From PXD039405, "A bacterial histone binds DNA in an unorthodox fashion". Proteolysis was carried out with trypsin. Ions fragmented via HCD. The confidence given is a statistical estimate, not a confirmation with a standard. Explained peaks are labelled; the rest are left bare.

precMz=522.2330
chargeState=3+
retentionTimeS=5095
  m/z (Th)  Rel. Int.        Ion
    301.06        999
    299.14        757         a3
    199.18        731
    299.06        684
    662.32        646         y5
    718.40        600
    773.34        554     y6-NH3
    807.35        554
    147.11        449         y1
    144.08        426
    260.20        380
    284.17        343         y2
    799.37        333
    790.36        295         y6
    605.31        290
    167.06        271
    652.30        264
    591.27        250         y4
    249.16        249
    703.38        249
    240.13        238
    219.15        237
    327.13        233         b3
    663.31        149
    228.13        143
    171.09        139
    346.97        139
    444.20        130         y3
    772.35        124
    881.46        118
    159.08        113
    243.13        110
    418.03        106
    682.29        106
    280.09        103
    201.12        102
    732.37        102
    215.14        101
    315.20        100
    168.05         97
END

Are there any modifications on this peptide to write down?
Yep: carbamidomethylation on C11.

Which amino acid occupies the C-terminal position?
Lysine (K)

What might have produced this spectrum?
NPDGDYLQAFC[Carbamidomethyl]HK (confidence 0.99)